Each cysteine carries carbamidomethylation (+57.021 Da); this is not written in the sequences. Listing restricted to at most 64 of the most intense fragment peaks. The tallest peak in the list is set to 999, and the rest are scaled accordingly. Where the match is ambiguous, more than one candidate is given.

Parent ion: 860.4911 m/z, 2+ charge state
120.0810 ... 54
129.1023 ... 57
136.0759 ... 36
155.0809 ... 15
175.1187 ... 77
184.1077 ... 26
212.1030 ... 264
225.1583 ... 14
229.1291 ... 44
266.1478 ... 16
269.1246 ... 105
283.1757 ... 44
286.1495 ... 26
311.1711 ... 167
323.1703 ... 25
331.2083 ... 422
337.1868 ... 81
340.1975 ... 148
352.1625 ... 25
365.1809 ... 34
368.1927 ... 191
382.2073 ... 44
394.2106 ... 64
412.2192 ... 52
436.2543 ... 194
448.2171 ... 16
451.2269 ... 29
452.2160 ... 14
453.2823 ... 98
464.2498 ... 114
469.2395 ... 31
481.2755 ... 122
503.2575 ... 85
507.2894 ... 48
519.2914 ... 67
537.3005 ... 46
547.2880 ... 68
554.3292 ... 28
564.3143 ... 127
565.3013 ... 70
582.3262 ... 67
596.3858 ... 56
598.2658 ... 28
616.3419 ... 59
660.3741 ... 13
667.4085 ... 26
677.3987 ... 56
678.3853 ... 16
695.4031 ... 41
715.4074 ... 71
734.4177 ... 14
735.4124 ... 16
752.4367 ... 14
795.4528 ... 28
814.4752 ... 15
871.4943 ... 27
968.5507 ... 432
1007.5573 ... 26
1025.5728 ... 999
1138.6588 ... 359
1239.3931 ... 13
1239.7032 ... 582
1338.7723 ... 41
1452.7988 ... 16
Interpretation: IGPNVTIGPGVVIGDGVR
Confidence in the match: 0.99
Other possibilities: none
Modified residues: none | Chemical formula: C76H130N22O23 | Calculated mass: 1718.9679 Da | Explained intensity: 82% | Protein: Mannose-1-phosphate guanyltransferase (BJF96_g2840, A0A2J8D1J9) | Position in protein: 272-289 | Species: Verticillium dahliae | Measured neutral mass: 1718.968 Da | Stretches of unproven order: I1-P3, G14-D15, G16-V17
Peak annotations: {"155.0809": "internal GP", "175.1187": "y1", "184.1077": "internal PN-CO", "212.1030": "internal PN", "269.1246": "internal GPN", "311.1711": "internal PNV", "331.2083": "y3", "365.1809": "b4-NH3", "368.1927": "internal GPNV", "382.2073": "b4", "412.2192": "internal PNVT", "436.2543": "y9++", "453.2823": "a5", "464.2498": "b5-NH3", "481.2755": "b5", "503.2575": "y5", "554.3292": "a6", "564.3143": "b6-H2O", "565.3013": "b6-NH3", "582.3262": "b6", "616.3419": "y6", "667.4085": "a7", "677.3987": "b7-H2O", "678.3853": "b7-NH3", "695.4031": "b7", "715.4074": "y7", "734.4177": "b8-H2O", "735.4124": "b8-NH3", "752.4367": "b8", "814.4752": "y8", "871.4943": "y9", "968.5507": "y10", "1007.5573": "y11-H2O", "1025.5728": "y11", "1138.6588": "y12", "1239.7032": "y13", "1338.7723": "y14", "1452.7988": "y15"}

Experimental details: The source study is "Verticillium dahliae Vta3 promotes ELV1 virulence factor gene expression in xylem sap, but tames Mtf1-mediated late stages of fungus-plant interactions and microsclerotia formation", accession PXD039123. Origin (species): Verticillium dahliae JR2. Sample details: strain: JR2; material: mycelium; medium: potato dextrose medium; time: 5 days growth; extract: GFP-Trap pull-down eluate. The protease used was trypsin. These spectra were measured on Q Exactive HF. Processing: isotope clusters collapsed and converted to charge 1; other peaks left as measured.